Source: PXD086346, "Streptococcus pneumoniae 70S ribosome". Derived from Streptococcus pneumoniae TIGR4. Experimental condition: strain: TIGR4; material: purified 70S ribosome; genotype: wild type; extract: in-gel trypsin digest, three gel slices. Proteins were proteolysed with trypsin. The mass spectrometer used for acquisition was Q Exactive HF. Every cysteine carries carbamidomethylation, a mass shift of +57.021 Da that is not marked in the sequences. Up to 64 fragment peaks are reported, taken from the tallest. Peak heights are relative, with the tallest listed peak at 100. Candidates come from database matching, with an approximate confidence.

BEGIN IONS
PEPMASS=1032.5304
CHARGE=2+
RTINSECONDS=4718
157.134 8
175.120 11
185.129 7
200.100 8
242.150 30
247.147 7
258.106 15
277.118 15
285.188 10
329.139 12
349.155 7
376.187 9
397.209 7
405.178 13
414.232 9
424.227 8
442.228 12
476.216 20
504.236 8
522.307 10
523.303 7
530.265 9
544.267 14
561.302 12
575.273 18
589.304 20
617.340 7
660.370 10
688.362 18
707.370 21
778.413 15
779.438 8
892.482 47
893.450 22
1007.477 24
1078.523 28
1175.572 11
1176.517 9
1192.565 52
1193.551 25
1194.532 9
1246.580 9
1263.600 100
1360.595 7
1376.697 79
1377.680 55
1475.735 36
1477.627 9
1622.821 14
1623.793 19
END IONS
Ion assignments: 157.13 (a2), 175.12 (y1), 185.13 (b2), 200.10 (internal-AGA), 242.15 (b3), 258.11 (internal-GAE), 277.12 (internal-EF), 376.19 (internal-EFV), 405.18 (internal-GAEF), 414.23 (a5), 424.23 (b5-H2O), 442.23 (b5), 522.31 (y4), 561.30 (a6), 589.30 (b6), 660.37 (a7), 688.36 (b7), 707.37 (y6), 778.41 (y7), 1007.48 (y9), 1078.52 (y10), 1192.57 (y11), 1246.58 (y12-NH3), 1263.60 (y12), 1376.70 (y13), 1475.74 (y14), 1622.82 (y15)
Best candidate: LAGAEFVIANADNAGQYLAR
Assignment confidence: 98%
PTMs: none
Chemical formula: C91H142N26O29
Calculated monoisotopic mass: 2063.0436 Da
Precursor error: +1.3 ppm
Explained intensity: 63%
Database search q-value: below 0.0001
Neutral mass: 2063.046 Da
Order taken from the database: L1-A2, A4-E5, D12-N13, G15-Q16, Y17-A19